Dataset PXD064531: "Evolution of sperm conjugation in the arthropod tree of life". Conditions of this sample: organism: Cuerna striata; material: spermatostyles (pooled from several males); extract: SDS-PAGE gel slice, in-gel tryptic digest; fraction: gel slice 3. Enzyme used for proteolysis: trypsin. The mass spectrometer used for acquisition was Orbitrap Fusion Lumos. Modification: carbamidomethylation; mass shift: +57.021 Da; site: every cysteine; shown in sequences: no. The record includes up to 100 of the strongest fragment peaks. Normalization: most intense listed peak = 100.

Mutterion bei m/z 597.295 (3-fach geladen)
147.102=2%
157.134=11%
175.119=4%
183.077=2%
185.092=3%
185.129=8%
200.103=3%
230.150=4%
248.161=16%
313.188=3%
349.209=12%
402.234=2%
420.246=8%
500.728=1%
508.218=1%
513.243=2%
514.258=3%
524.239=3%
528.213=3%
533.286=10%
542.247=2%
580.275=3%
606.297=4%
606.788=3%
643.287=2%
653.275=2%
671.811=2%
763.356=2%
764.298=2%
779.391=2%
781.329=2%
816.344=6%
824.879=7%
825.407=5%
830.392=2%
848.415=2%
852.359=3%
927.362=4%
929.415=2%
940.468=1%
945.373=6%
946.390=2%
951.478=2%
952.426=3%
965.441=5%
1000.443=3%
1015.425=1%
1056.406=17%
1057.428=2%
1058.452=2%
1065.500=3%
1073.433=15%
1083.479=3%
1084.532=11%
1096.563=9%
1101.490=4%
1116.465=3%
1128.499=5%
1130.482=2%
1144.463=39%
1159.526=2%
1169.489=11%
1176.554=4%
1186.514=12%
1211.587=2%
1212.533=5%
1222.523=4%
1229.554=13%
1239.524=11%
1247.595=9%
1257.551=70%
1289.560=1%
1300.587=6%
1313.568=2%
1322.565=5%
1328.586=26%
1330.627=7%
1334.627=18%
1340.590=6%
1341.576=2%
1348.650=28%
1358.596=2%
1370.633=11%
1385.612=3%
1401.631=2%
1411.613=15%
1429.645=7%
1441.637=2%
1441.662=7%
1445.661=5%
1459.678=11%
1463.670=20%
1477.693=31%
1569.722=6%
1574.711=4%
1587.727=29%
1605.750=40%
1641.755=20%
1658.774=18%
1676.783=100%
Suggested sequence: IAQEHDRDYELATTK
Certainty: confident
Close rivals: none
Chemical formula: C76H120N22O28
Monoisotopic mass: 1788.8642 Da
Intensity explained: 54%
Bond coverage: 13 of 14
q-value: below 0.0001
Precursor neutral mass: 1788.863 Da
Identified fragments: 157.134 is a2; 185.129 is b2; 200.103 is internal-AQ; 230.150 is y2-H2O; 248.161 is y2; 313.188 is b3; 349.209 is y3; 402.234 is y4-H2O; 420.246 is y4; 606.297 is y10²⁺; 763.356 is b13-NH3²⁺; 830.392 is y14-NH3²⁺; 940.468 is y8; 965.441 is b8; 1096.563 is y9; 1128.499 is b9; 1211.587 is y10; 1229.554 is a10; 1239.524 is b10-H2O; 1257.551 is b10; 1330.627 is y11-H2O; 1348.650 is y11; 1370.633 is b11; 1441.662 is b12; 1459.678 is y12-H2O; 1477.693 is y12; 1587.727 is y13-H2O; 1605.750 is y13; 1658.774 is y14-H2O; 1676.783 is y14